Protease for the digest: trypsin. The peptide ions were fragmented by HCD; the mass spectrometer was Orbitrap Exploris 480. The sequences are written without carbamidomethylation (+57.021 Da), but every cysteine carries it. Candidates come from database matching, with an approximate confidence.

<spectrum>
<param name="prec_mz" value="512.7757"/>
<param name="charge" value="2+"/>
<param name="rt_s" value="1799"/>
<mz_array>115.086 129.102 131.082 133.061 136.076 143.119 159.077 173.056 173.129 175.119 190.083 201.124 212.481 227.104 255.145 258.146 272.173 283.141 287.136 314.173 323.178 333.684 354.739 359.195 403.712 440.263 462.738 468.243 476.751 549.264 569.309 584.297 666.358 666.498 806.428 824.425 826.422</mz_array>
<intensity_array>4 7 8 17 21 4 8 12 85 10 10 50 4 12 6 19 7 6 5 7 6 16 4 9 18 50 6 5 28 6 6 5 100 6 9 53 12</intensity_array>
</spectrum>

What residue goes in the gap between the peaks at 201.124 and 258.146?
Gap: 57.022 | Match: glycine (G) | Residue mass: 57.021

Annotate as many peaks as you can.
131.082 (GT-CO internal), 159.077 (GT internal), 173.129 (a2), 175.119 (y1), 201.124 (b2), 227.104 (PE internal), 255.145 (y2-NH3), 258.146 (b3), 272.173 (y2), 333.684 (y6++), 359.195 (b4), 403.712 (y8-H2O++), 440.263 (y4), 569.309 (y5), 666.358 (y6), 806.428 (y8-H2O), 824.425 (y8)

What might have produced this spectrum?
SLGTPEPAPR, probability 0.99

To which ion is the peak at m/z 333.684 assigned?
The identity of the m/z 333.684 peak is y6++: the last 6 residues (PEPAPR), charge 2+.